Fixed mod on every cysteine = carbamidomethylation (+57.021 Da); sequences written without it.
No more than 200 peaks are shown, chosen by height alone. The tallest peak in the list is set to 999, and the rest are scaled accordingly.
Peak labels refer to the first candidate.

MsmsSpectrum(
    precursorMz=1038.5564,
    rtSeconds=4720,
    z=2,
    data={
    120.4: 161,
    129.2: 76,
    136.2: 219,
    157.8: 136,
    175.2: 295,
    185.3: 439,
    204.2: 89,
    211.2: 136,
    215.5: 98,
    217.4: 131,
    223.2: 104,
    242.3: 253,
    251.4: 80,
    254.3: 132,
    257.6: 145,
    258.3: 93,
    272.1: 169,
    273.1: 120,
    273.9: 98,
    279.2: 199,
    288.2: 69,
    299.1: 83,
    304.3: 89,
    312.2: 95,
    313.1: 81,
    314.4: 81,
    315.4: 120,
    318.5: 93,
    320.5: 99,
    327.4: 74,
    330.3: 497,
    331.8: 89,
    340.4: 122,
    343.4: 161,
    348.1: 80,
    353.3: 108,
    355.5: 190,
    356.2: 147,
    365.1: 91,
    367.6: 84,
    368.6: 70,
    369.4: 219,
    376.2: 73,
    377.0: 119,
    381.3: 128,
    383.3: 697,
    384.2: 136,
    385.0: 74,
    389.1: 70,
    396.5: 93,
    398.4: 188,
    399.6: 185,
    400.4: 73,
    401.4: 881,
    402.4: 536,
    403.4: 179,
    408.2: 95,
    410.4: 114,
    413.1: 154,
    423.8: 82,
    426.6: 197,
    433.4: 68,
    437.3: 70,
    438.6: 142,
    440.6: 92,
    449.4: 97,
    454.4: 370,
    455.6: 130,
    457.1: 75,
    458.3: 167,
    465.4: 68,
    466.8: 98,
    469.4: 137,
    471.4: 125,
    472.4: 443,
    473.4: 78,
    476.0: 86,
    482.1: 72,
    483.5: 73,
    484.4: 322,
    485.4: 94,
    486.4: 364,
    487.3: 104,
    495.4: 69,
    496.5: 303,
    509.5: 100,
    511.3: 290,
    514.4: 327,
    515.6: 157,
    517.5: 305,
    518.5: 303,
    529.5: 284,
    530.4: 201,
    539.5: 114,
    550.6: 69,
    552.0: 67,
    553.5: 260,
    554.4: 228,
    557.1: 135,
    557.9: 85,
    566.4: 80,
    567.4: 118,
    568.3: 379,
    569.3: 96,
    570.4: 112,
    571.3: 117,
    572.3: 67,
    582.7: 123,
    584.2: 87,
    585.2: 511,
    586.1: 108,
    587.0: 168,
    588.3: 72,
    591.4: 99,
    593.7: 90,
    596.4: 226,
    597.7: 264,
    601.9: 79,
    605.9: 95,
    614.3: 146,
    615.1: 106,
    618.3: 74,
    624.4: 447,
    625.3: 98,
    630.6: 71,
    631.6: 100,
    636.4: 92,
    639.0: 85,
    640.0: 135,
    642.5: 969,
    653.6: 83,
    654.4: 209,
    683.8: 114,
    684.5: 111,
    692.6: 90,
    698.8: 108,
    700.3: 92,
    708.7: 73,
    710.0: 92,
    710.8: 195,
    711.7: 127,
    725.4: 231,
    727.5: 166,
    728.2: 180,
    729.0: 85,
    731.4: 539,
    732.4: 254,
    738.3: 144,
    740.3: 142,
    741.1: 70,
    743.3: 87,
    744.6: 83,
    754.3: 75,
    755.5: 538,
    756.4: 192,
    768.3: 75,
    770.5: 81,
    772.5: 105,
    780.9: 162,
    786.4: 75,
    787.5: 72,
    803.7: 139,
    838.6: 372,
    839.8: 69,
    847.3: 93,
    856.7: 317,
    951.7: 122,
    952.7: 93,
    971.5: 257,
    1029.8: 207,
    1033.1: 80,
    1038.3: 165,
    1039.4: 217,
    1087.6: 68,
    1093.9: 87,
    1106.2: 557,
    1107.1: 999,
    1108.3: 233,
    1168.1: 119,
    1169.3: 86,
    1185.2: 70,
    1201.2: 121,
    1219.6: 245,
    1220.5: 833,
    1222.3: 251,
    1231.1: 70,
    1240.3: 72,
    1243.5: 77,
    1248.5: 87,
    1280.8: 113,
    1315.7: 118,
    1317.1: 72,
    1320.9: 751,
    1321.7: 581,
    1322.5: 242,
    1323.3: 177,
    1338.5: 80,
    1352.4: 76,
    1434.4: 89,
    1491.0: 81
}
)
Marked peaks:
y1 +R	175.2
y3 +QV	402.4
y4 +D	517.5
y5 +L	630.6
y6 +T	731.4
y11	1320.9
y13 +GI	1491.0
b2 +AL	185.3
b4 +SE	401.4
b5 +I	514.4
b7 +AG	642.5
b8 +I	755.5
b9 +T	856.7
b3-H2O	254.3
b4-H2O	383.3
b6-H2O	567.4
b7-H2O	624.4
b10-H2O	951.7
a5	486.4
Y immonium	136.2
b4-H2O iso1	384.2
y3 iso1	403.4
b7-H2O iso1	625.3
y6 iso1	732.4
b8 iso1	756.4
b10-H2O iso1	952.7
y11 iso1	1321.7
Shortlist:
#1 ALSEIAGITLPYDTLDQVR selected as M+1 [90%]
Elemental formula: C92H151N23O31
Calculated mass: 2074.0946 Da
Protein match: NADH-ubiquinone oxidoreductase 75 kDa subunit, mitochondrial (Ndufs1, Q91VD9)
Species: Mus musculus
Observed mass: 2075.098 Da (M+1 peak)
Order not shown by the fragments: A1-L2, S3-E4, L10-D13, Q17-V18

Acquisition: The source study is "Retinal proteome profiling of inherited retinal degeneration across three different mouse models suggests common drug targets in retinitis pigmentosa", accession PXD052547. The origin of the sample is Mus musculus. Experimental condition: material: retina; genotype: RhoP23H/WT heterozygous; health: retinitis pigmentosa model (autosomal dominant). Digested with trypsin. Acquisition: HCD on Orbitrap Fusion Lumos. Expect fragment mass errors of up to 0.5 m/z.